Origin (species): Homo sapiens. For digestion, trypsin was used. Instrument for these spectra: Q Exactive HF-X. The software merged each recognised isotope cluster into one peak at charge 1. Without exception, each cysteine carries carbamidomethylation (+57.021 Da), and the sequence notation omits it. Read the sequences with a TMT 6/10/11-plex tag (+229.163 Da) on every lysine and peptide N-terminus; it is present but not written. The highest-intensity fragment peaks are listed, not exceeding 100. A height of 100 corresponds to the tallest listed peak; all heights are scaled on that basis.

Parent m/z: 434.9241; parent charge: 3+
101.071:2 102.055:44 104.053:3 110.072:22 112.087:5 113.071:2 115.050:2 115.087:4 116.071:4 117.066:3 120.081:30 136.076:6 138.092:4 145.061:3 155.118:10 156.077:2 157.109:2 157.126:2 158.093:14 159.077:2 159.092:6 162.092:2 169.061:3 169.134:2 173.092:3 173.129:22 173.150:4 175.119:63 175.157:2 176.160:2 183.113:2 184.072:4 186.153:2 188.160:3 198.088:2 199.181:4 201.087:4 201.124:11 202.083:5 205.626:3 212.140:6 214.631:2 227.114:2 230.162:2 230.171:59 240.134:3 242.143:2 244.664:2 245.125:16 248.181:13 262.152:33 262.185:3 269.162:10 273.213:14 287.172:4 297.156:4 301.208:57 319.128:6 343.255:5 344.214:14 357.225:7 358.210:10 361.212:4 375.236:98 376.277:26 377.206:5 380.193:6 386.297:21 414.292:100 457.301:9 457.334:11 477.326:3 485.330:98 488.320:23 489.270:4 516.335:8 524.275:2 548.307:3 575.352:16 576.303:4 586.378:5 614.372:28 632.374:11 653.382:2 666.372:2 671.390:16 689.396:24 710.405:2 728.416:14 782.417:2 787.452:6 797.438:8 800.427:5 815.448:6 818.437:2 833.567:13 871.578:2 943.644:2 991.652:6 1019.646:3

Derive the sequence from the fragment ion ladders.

The 3+ precursor at m/z 434.9241 corresponds to a neutral mass of 1301.750 Da.

y ladder from the C-terminus, baseline water + proton = 19.018:
y1 175.119: +156.101 = R
y2 262.152: +87.033 = S
y3 375.236: +113.084 = L/I
y4 488.320: +113.084 = L/I
y5 575.352: +87.032 = S
y6 632.374: +57.022 = G
y7 689.396: +57.022 = G
y8 818.437: +129.041 = E
MH+ minus the last y ion: 484.32 = a gap that fits R + V, after taking off the terminal +229.16 (order open)

With a proton (1.007) as the starting point, the b ladder from the N-terminus reads:
b1 301.208: +300.201 = A with the terminal +229.16
b2 414.292: +113.084 = L/I
b3 485.330: +71.038 = A
b4 614.372: +129.042 = E
b5 671.390: +57.018 = G
b6 728.416: +57.026 = G
b7 815.448: +87.032 = S

The peptide ALAEGGSILSR is the match, with a theoretical mass of 1301.751 Da. Note that the steps do not separate L from I.

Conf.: 99%
Fragment ions:
102.055  imm E
112.087  imm R-17
115.050  int. GG
117.066  int. GS-28
145.061  int. GS
157.109  y1-18
158.093  y1-17
173.092  int. AE-28
173.129  int. SI-28
175.119  y1
183.113  int. SI-18
184.072  int. GGS-18
201.087  int. AE
201.124  int. SI
202.083  int. GGS
230.171  whole tag
244.664  y4(2+)
245.125  y2-17
262.152  y2
273.213  a1
301.208  b1
357.225  y3-18
358.210  y3-17
375.236  y3
386.297  a2
414.292  b2
457.334  a3
485.330  b3
488.320  y4
575.352  y5
586.378  a4
614.372  b4
632.374  y6
653.382  b5-18
671.390  b5
689.396  y7
710.405  b6-18
728.416  b6
787.452  a7
797.438  b7-18
800.427  y8-18
815.448  b7
818.437  y8